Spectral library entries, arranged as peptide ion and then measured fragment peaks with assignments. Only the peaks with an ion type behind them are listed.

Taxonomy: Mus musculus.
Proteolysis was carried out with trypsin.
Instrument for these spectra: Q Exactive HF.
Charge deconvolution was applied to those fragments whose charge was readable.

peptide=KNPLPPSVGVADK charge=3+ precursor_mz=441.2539
147.113 ... 125 y1, 226.119 ... 121 b2-NH3, 228.134 ... 167 GVA internal, 244.129 ... 56 y2-H2O, 262.140 ... 173 y2, 323.172 ... 73 b3-NH3,
325.187 ... 58 NPL internal, 333.176 ... 211 y3, 340.198 ... 144 b3, 425.287 ... 57 a4, 426.235 ... 160 y9-H2O 2+, 432.245 ... 106 y4,
436.255 ... 329 b4-NH3, 453.282 ... 1000 b4, 489.267 ... 643 y5, 550.335 ... 145 b5, 588.334 ... 148 y6, 675.369 ... 286 y7,
754.409 ... 148 y8-H2O, 772.420 ... 443 y8, 851.461 ... 55 y9-H2O, 869.476 ... 381 y9
Confidence in the match: 99%

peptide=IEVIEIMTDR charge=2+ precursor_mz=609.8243
175.119 ... 195 y1, 201.124 ... 64 EV-CO internal, 215.139 ... 474 a2, 217.137 ... 83 IM-CO internal, 229.118 ... 27 EV internal, 243.134 ... 1000 b2,
245.132 ... 53 IM internal, 342.202 ... 280 b3, 522.234 ... 74 y4, 635.319 ... 195 y5, 764.362 ... 606 y6, 877.446 ... 649 y7,
976.515 ... 876 y8, 1105.554 ... 75 y9
Confidence in the match: 99%